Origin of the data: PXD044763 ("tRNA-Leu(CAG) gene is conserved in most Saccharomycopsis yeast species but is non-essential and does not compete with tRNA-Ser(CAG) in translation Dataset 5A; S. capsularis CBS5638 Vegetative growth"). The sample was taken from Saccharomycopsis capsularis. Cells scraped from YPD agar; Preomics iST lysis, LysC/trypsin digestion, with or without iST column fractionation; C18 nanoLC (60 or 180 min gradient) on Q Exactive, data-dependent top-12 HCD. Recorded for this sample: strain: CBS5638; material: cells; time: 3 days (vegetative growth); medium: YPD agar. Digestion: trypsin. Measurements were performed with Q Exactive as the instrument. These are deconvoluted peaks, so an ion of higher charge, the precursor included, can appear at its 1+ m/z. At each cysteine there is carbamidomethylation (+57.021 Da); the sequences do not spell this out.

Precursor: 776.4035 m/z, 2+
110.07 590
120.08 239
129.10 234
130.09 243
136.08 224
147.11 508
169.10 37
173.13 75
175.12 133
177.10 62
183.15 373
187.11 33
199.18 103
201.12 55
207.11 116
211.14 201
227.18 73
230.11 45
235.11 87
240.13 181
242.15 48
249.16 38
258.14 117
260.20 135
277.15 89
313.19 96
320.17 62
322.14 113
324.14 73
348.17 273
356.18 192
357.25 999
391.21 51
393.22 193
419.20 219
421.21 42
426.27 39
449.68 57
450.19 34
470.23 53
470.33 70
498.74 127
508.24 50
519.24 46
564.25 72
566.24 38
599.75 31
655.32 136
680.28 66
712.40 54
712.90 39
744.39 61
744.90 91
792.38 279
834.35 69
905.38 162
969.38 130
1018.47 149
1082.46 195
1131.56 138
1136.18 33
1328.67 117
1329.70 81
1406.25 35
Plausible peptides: {"[Gln->pyro-Glu]-QVHAM[Oxidation]GGM[Oxidation]AALIPIK": "99%"}
Precursor error: -1.6 ppm; Share of listed intensity explained: 56%; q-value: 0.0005; From protein: Malate synthase (DASC09_033180, A0AAV5QMI8); Location: 331-345; Order not shown by the fragments: Q1-H3, M8-A9
Explained peaks: 147.11: y(1); 260.20: y(2); 357.25: y(3); 470.33: y(4); 348.17: b(3); 419.20: b(4); 566.24: b(5); 680.28: b(7); 449.68: b(9)²⁺; 969.38: b(10); 1082.46: b(11); 129.10: y(1)-H2O; 130.09: y(1)-NH3; 1018.47: b(11)-CH4SO; 1131.56: b(12)-CH4SO; 320.17: a(3); 391.21: a(4); 183.15: IP-CO internal; 199.18: LI-CO internal; 211.14: IP internal; 227.18: LI internal; 110.07: Imm-H